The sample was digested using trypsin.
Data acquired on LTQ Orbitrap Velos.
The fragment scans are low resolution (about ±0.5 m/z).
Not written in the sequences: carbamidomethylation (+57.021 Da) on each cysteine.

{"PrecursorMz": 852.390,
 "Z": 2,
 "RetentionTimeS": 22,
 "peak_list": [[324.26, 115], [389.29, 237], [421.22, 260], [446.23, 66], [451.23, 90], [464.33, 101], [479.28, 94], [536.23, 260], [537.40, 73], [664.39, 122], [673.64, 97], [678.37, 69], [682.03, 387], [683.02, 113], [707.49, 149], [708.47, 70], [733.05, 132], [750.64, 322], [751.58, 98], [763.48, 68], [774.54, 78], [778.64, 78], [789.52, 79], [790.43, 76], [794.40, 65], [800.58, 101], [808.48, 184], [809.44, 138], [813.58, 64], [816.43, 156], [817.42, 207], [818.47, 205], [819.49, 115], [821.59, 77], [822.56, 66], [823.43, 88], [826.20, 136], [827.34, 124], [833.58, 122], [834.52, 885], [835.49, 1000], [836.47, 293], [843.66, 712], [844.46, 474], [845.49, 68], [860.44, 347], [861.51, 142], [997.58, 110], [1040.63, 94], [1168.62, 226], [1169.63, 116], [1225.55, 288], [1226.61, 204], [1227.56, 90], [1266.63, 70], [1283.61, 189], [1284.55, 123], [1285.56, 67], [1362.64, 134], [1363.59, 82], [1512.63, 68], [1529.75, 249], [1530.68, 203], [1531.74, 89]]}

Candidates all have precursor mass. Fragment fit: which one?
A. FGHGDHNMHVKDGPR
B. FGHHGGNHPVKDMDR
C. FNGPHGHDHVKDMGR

Result: B, FGHHGGNHPVKDMDR. Series b and y, matched ions: 6 for A, 18 for B and 5 for C.

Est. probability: 99%
Ion assignments: {"324.26": "b3-H2O", "421.22": "y3", "451.23": "a4", "479.28": "b4", "536.23": "y4 or b5", "664.39": "y5", "682.03": "y12^2", "750.64": "y13^2", "763.48": "y6", "816.43": "a8", "843.66": "precursor-H2O^2", "860.44": "y7", "861.51": "y7 M+1", "997.58": "y8", "1040.63": "b10", "1168.62": "y10 or b11", "1225.55": "y11", "1226.61": "y11 M+1", "1266.63": "b12-NH3", "1283.61": "b12", "1284.55": "b12 M+1", "1362.64": "y12", "1363.59": "y12 M+1", "1512.63": "b14-NH3", "1529.75": "b14", "1530.68": "b14 M+1"}